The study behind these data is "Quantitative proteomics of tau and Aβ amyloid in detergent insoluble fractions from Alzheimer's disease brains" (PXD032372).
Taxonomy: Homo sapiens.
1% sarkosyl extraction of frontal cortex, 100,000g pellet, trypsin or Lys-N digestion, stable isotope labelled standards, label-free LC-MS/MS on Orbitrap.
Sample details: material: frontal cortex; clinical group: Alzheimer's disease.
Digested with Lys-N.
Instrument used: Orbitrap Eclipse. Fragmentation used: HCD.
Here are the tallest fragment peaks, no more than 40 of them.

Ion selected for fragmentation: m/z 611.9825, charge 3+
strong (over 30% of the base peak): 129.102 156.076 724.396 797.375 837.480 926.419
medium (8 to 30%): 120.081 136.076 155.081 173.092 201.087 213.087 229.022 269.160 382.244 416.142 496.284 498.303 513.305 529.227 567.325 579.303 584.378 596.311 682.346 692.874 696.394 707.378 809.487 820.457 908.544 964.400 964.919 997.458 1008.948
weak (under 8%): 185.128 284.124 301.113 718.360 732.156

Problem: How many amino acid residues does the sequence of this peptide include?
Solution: A total of 17 residues.

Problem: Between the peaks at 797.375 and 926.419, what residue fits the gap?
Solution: The gap is 129.044, which matches glutamate (E), residue mass 129.043.

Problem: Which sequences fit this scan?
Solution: KLAQGPELAEDDANLLH
ID confidence: confident

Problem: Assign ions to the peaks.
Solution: 155.081 [int. GP], 156.076 [y1], 173.092 [int. AE-CO], 185.128 [int. LA], 201.087 [int. AE], 269.160 [y2], 284.124 [int. GPE], 301.113 [int. DAN], 382.244 [y3], 416.142 [int. DDAN], 496.284 [y4], 498.303 [b5], 567.325 [y5], 682.346 [y6], 724.396 [b7], 797.375 [y7], 809.487 [a8], 820.457 [b8-NH3], 837.480 [b8], 926.419 [y8], 997.458 [y9]

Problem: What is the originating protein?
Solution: Actin-binding protein WASF1 (WASF1, Q92558), residues 206 to 222.